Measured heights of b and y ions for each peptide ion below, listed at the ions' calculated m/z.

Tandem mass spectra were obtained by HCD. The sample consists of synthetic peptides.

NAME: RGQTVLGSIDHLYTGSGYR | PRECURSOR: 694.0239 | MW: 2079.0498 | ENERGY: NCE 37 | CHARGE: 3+
peak_mz;RelativeIntensity;Ion
175.119;30;y1
328.198;3;b6^2
338.182;3;y2
443.236;6;b4
482.236;5;y4
527.259;3;y9^2
539.257;15;y5
542.305;13;b5
582.810;20;b11^2
639.352;8;b12^2
640.305;33;y6
641.315;5;y11^2
655.389;9;b6
712.410;12;b7
799.442;16;b8
803.368;86;y7
912.526;12;b9
916.452;43;y8
1027.553;100;b10
1053.511;13;y9
1164.612;5;b11
1168.538;8;y10
//

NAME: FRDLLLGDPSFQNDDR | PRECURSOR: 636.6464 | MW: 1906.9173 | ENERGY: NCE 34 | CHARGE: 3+
peak_mz;RelativeIntensity;Ion
175.119;29;y1
290.146;35;y2
304.177;4;b2
324.141;1;y5^2
397.675;4;y6^2
405.173;6;y3
419.204;8;b3
441.191;1;y7^2
465.756;2;b8^2
489.717;38;y8^2
519.216;27;y4
532.288;15;b4
645.372;61;b5
647.274;40;y5
745.368;3;y13^2
758.456;15;b6
794.343;46;y6
815.477;15;b7
881.375;48;y7
930.504;100;b8
978.428;44;y8
1027.557;2;b9
1093.454;1;y9
1114.589;6;b10
//

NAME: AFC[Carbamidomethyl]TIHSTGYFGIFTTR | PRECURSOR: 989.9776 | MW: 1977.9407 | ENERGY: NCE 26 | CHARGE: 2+
peak_mz;RelativeIntensity;Ion
175.119;11;y1
219.113;3;b2
276.167;4;y2
377.214;12;y3
379.143;17;b3
480.191;21;b4
524.283;22;y4
593.275;12;b5
693.844;51;y12^2
730.334;57;b6
750.386;16;y13^2
800.910;15;y14^2
817.366;26;b7
841.457;15;y7
880.925;58;y15^2
918.414;14;b8
954.459;9;y16^2
975.435;9;b9
1004.520;15;y8
1061.542;45;y9
1138.499;13;b10
1162.589;45;y10
1249.621;100;y11
1285.567;10;b11
1386.680;86;y12
1455.673;10;b13
1499.764;10;y13
1600.812;3;y14
//

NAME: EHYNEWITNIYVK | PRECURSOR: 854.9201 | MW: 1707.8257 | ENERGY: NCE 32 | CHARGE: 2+
peak_mz;RelativeIntensity;Ion
147.113;22;y1
246.181;23;y2
267.109;100;b2
409.245;33;y3
430.172;52;b3
486.714;3;b7^2
522.329;10;y4
537.238;3;b8^2
544.215;9;b4
594.259;3;b9^2
636.372;11;y5
650.801;4;b10^2
673.258;14;b5
737.419;29;y6
781.867;2;b12^2
790.399;11;y12^2
850.503;19;y7
859.337;18;b6
972.421;13;b7
1036.583;22;y8
1073.469;4;b8
1165.625;10;y9
1187.512;13;b9
1279.668;21;y10
1300.596;9;b10
1442.731;27;y11
1463.659;4;b11
//

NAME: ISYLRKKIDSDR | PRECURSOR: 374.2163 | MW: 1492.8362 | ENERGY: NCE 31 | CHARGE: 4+
peak_mz;RelativeIntensity;Ion
175.119;31;y1
201.123;8;b2
303.148;1;y5^2
339.865;1;y8^3
364.187;1;b3
367.196;2;y6^2
373.229;2;b9^3
377.178;31;y3
377.560;5;y9^3
431.914;24;y10^3
445.285;11;b7^2
460.925;100;y11^3
492.205;48;y4
509.294;8;y8^2
565.836;39;y9^2
605.289;25;y5
647.367;12;y10^2
733.384;3;y6
861.479;2;y7
//

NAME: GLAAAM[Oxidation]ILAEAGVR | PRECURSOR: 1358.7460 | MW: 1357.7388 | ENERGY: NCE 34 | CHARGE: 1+
peak_mz;RelativeIntensity;Ion
175.119;58;y1
242.150;7;b3
313.187;7;b4
331.209;13;y3
384.224;12;b5
402.246;100;y4
531.289;10;y5
602.326;10;y6
644.344;9;b7
715.410;8;y7
828.494;15;y8
//

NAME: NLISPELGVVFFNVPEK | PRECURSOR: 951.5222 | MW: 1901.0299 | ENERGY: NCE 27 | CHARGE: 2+
peak_mz;RelativeIntensity;Ion
147.113;3;y1
228.134;100;b2
276.155;2;y2
341.218;81;b3
373.208;57;y3
428.250;39;b4
472.277;7;y4
586.320;9;y5
654.346;5;b6
733.388;13;y6
737.901;33;y13^2
767.430;5;b7
781.417;11;y14^2
824.451;2;b8
880.456;23;y7
923.520;3;b9
979.525;25;y8
1022.588;2;b10
1078.593;7;y9
1135.615;32;y10
1248.699;10;y11
1377.741;4;y12
1474.794;57;y13
1529.836;2;b14
1561.826;48;y14
1674.910;7;y15
//

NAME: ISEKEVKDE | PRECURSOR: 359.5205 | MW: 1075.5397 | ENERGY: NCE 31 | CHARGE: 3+
peak_mz;RelativeIntensity;Ion
148.060;33;y1
201.123;9;b2
263.087;44;y2
374.198;62;y6^2
391.182;58;y3
438.719;11;y7^2
482.235;100;y8^2
490.251;36;y4
619.293;40;y5
747.388;57;y6
//

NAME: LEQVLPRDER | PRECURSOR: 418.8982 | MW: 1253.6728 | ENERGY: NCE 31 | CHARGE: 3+
peak_mz;RelativeIntensity;Ion
175.119;39;y1
243.134;14;b2
304.162;59;y2
336.675;24;y5^2
371.193;2;b3
393.217;16;y6^2
419.188;4;y3
442.751;26;y7^2
506.780;100;y8^2
571.302;92;y9^2
672.342;8;y5
785.426;2;y6
//

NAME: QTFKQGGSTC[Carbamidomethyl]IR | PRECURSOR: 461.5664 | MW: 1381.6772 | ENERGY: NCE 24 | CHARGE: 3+
peak_mz;RelativeIntensity;Ion
175.119;13;y1
224.620;3;y3^2
230.114;3;b2
275.144;24;y4^2
288.203;24;y2
318.660;6;y5^2
377.182;3;b3
448.234;100;y3
503.759;44;y9^2
505.277;14;b4
549.281;72;y4
577.293;64;y10^2
627.817;43;y11^2
636.313;41;y5
693.335;27;y6
750.356;62;y7
878.415;29;y8
//